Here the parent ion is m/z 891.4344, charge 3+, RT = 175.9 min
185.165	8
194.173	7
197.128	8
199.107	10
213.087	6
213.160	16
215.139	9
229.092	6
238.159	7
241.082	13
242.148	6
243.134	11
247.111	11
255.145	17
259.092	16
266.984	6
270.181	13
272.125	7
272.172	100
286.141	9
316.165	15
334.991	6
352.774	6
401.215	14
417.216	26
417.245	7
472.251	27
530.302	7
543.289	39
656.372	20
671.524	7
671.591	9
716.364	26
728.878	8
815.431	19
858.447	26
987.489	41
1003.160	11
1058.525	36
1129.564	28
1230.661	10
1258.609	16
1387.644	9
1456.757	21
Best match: AVVM[+15.9949]IGEVGGNLEEEAAEW[+15.9949]LAAEPR
Confidence: 0.90
Mods: oxidation on M4 and oxidation on W19
Chemical formula: C115H182N30O41S
Theoretical neutral mass: 2671.2799 Da
Precursor mass error: +0.5 ppm
Species: Chlorobaculum tepidum
Neutral mass: 2671.281 Da
Order not fixed by the main ion series: A1-V3, G6-E7, G9-E13, P24-R25
Ions assigned: 215.14 = int(LE-CO), 229.09 = int(GGN), 241.08 = int(EE-H2O), 243.13 = int(LE), 247.11 = int(VM[+15.9949]), 255.15 = y2-NH3, 259.09 = int(EE), 270.18 = b3, 272.13 = int(EAA), 272.17 = y2, 286.14 = int(GEV), 316.17 = int(W[+15.9949]L), 401.22 = y3, 417.22 = b4, 472.25 = y4, 530.30 = b5, 543.29 = y5, 656.37 = y6, 716.36 = b7, 815.43 = b8, 858.45 = y7, 987.49 = y8, 1058.53 = y9, 1129.56 = y10, 1258.61 = y11, 1387.64 = y12

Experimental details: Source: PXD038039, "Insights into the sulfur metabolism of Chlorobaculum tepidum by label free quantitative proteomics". Species of origin: Chlorobaculum tepidum TLS. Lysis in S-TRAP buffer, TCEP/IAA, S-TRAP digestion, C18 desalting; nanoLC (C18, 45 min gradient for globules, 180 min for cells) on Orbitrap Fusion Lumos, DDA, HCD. Conditions of this sample: material: whole cell lysate; time: 40 hours post incubation. Protease: trypsin. Fragmentation type: HCD.